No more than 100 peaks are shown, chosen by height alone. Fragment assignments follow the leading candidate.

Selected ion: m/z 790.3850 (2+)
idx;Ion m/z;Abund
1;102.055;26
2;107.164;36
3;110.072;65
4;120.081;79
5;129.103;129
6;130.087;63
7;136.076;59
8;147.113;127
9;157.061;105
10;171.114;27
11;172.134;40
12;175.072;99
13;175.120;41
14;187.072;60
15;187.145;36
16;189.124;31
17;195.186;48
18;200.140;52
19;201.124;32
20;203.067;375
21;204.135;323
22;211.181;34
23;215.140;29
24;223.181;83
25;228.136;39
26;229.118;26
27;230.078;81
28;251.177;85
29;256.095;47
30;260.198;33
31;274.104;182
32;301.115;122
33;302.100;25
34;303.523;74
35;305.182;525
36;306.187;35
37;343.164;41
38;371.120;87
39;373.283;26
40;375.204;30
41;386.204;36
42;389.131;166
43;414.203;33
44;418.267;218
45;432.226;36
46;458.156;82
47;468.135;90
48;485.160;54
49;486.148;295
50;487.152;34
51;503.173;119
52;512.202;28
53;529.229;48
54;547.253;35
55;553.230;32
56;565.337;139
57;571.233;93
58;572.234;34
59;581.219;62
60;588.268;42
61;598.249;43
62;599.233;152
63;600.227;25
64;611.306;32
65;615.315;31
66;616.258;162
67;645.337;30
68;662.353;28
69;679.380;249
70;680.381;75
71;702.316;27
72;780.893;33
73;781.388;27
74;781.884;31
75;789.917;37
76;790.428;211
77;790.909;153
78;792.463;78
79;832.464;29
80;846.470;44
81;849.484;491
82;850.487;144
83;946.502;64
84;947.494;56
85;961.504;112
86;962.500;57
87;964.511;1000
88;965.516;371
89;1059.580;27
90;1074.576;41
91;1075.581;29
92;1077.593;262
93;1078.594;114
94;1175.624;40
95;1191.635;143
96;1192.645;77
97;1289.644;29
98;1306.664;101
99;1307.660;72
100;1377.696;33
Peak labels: 147.113 is y1, 204.135 is y2, 305.182 is y3, 418.267 is y4, 565.337 is y5, 679.380 is y6, 792.463 is y7, 849.484 is y8, 964.511 is y9, 1077.593 is y10, 1191.635 is y11, 1306.664 is y12, 1377.696 is y13, 203.067 is b2, 274.104 is b3, 389.131 is b4, 503.173 is b5, 616.258 is b6, 129.103 is y1-H2O, 130.087 is y1-NH3, 662.353 is y6-NH3, 832.464 is y8-NH3, 946.502 is y9-H2O, 947.494 is y9-NH3, 1059.580 is y10-H2O, 1289.644 is y12-NH3, 256.095 is b3-H2O, 371.120 is b4-H2O, 485.160 is b5-H2O, 486.148 is b5-NH3, 598.249 is b6-H2O, 599.233 is b6-NH3, 175.072 is a2, 171.114 is internal-GL, 187.072 is internal-DA, 187.145 is internal-LT-CO, 200.140 is internal-NL-CO, 201.124 is internal-LD-CO, 215.140 is internal-LT, 228.136 is internal-NL, 229.118 is internal-LD, 230.078 is internal-DN, 301.115 is internal-ADN, 302.100 is internal-DAD, 343.164 is internal-DNL, 375.204 is internal-LNF, 432.226 is internal-GLNF, 120.081 is imm F, 306.187 is y3 13C, 487.152 is b5-NH3 13C, 680.381 is y6 13C, 850.487 is y8 13C, 965.516 is y9 13C, 1078.594 is y10 13C, 1192.645 is y11 13C, 1307.660 is y12 13C
Suggested sequence: SDADNLDGLNFLTGK, probability 99%
Chemical formula: C67H106N18O26
Intensity explained: 76%
Backbone bonds with an ion: 13 of 14
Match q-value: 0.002
Source protein: Glucose-6-phosphate isomerase (pgi, A0ABT6TK46)
Residues: 343-357
Measured neutral mass: 1578.755 Da
Cleavage: one end was not made by the enzyme

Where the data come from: In terms of species, the sample is from Cohnella sp. A xanthan-degrading Cohnella sp. isolate from spoiled food thickener was grown on LB, glucose mineral medium or xanthan mineral medium. Culture supernatant secretomes (three biological replicates per medium) were compared by label-free proteomics to find xanthan-induced enzymes, leading to the xanthanase CspXan9 and its novel CBM66 xanthan-binding module. The sample: strain: 56 VKM B-36720; genome: JAZDQE000000000; material: culture supernatant (secretome); extract: in-gel tryptic digest. Proteolysis was carried out with trypsin. Spectra were acquired by HCD fragmentation; the instrument was Q Exactive HF.